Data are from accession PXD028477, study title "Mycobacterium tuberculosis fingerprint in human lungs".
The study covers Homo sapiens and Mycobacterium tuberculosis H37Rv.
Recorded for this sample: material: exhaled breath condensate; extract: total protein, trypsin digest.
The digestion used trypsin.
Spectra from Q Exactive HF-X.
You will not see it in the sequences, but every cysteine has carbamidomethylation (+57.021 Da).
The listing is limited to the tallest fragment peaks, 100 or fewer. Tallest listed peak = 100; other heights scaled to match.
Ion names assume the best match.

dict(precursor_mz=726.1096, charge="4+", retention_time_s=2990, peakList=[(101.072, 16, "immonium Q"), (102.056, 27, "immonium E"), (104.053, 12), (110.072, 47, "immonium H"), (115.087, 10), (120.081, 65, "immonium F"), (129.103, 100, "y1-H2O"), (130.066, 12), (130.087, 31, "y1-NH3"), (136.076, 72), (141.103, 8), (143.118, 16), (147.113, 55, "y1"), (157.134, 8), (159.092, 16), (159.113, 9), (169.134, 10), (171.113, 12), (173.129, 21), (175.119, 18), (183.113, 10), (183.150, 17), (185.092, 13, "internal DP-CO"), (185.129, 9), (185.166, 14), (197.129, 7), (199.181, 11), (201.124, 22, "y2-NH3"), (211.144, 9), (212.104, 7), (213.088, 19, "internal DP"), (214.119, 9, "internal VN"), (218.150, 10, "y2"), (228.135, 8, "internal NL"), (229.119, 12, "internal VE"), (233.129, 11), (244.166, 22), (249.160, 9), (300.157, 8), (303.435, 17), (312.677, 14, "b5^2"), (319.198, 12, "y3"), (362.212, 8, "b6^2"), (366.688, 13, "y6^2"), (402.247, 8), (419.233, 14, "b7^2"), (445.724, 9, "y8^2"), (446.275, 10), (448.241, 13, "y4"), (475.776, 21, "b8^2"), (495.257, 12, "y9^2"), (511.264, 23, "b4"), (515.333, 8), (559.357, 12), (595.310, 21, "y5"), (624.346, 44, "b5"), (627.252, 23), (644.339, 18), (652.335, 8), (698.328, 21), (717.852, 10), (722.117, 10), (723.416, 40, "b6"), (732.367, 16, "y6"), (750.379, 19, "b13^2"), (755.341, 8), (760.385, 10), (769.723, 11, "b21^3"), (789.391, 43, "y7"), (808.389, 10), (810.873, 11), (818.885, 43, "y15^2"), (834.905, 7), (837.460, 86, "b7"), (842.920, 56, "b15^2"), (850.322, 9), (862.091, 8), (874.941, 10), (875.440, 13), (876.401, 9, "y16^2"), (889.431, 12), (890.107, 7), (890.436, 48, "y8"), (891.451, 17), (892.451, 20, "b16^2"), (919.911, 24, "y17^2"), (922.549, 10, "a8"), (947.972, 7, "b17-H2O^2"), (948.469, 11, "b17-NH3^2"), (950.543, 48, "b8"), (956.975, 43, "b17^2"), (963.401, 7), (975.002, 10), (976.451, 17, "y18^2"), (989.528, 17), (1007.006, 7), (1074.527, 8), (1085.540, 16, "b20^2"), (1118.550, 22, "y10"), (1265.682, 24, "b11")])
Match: RPQELVNLLSDPDQGVEVTGHFETAK and a sodium ion in place of a proton (+21.982 Da), position not fixed by the fragments (confidence 90%)
From protein: Inter-alpha-trypsin inhibitor heavy chain H4 (ITIH4, Q3T052)
Residues: 738-763
Organism: Bos taurus